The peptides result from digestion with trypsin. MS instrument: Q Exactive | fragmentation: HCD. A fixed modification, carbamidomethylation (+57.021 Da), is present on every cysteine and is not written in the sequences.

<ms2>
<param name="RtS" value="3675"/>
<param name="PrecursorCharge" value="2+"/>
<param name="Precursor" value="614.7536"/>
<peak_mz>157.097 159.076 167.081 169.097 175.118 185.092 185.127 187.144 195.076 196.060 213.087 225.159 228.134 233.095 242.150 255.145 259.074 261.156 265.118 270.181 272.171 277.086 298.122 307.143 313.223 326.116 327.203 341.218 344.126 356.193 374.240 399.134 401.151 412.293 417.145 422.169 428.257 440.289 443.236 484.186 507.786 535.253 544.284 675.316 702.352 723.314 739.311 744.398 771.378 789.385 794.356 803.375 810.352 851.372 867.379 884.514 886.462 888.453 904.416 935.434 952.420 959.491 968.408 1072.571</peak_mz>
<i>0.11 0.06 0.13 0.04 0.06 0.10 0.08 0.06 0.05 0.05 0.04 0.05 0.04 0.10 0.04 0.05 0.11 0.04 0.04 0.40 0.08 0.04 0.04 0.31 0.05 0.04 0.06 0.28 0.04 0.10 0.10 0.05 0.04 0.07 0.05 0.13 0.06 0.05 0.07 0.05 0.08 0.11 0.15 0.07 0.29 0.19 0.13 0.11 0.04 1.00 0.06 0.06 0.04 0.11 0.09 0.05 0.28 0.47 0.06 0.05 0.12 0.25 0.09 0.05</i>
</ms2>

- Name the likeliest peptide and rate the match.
  EM(+15.99)TGAGMLDCK
P(correct): 0.98
Other candidates: none in contention

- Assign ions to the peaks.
  b2-CH4SO+ 213.09, b2-H2O+ 259.07, b2+ 277.09, y2+ 307.14, b4-H2O+ 417.15, y3+ 422.17, y4+ 535.25, y6+ 723.31, y7+ 794.36, y8+ 851.37, y9+ 952.42
Looks chimeric with: GVLAVSSATGNPR [z=2] - b2+ 157.10, y1+ 175.12, b3+ 270.18, y2+ 272.17, b4+ 341.22, b5+ 440.29, y4+ 443.24, y5+ 544.28, y7+ 702.35, y8+ 789.39, y9+ 888.45, y10+ 959.49, y11+ 1072.57